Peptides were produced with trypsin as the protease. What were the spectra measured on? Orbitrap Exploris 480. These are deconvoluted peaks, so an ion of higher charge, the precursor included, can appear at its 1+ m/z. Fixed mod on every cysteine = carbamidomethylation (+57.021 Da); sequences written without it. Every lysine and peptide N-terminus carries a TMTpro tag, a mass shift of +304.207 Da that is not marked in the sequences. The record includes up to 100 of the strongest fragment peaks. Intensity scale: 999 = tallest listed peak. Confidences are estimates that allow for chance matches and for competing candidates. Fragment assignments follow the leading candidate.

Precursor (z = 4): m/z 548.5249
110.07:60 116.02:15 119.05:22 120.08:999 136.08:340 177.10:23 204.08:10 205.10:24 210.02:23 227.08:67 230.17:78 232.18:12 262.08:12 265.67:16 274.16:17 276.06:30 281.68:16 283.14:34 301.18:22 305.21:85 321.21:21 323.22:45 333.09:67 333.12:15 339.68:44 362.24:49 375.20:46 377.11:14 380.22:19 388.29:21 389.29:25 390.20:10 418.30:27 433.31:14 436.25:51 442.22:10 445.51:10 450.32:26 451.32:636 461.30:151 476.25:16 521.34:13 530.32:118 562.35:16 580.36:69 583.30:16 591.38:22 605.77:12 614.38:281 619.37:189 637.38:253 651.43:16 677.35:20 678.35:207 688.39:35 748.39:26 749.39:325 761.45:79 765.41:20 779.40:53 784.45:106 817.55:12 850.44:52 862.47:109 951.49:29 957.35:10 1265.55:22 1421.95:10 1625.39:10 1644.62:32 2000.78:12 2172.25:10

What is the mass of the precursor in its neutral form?
2190.070 Da, obtained as 4 × (m/z − 1.00728).

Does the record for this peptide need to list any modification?
Modifications to report: none.

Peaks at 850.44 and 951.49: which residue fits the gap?
That is a gap of 101.05, so it matches threonine (T) (residue mass 101.05).

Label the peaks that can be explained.
451.32 (y1 +K); 614.38 (y2 +Y); 761.45 (y3 +F); 362.24 (b1 +G); 461.30 (b2 +V); 619.37 (b4 +SA); 779.40 (b5 +C); 850.44 (b6 +A); 951.49 (b7 +T); 530.32 (b3-18); 1265.55 (b10-18); 433.31 (a2); 591.38 (a4); 177.10 (internal-GF-28); 205.10 (internal-GF); 262.08 (internal-TC); 276.06 (internal-CD); 333.09 (internal-CDG); 333.12 (internal-CAT); 377.11 (internal-TCD); 120.08 (F immonium); 136.08 (Y immonium); 305.21 (tag ion)

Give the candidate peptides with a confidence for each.
GVSACATCDGFFYK
Confidence: near certain, 99%